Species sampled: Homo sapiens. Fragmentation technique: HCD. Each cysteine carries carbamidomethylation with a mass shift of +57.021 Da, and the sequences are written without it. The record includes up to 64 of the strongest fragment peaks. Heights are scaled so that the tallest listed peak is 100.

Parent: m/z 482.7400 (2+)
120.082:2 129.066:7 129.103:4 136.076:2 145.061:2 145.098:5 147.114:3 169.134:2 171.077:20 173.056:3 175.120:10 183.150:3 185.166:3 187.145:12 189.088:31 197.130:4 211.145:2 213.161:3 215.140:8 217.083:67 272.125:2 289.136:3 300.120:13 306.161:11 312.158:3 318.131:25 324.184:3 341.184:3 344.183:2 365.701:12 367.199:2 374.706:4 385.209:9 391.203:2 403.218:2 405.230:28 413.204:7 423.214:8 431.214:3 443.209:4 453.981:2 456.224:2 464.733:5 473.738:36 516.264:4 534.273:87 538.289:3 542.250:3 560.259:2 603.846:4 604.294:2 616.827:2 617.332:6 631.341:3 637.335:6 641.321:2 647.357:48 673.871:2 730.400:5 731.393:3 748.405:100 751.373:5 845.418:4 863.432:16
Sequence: TDTLEVMR
Match confidence: 0.90
Modified residues: none
Molecular formula: C39H69N11O15S
Monoisotopic mass: 963.4695 Da
Matched intensity: 81%
Cleavages seen: 7 of 7
Protein: Stromelysin-2 (MMP10, P09238)
Position in protein: 80-87
Organism: Homo sapiens
Precursor neutral mass: 963.465 Da
Stretches of unproven order: none
Peak identities:
175.120	y1
306.161	y2
405.230	y3
534.273	y4
647.357	y5
324.184	y5^2
748.405	y6
374.706	y6^2
863.432	y7
217.083	b2
318.131	b3
431.214	b4
560.259	b5
289.136	y2-NH3
516.264	y4-H2O
730.400	y6-H2O
365.701	y6-H2O^2
845.418	y7-H2O
423.214	y7-H2O^2
300.120	b3-H2O
413.204	b4-H2O
542.250	b5-H2O
641.321	b6-H2O
189.088	a2
403.218	a4
473.738	prec-H2O^2
187.145	int(TL-CO)
197.130	int(TL-H2O)
215.140	int(TL)
344.183	int(TLE)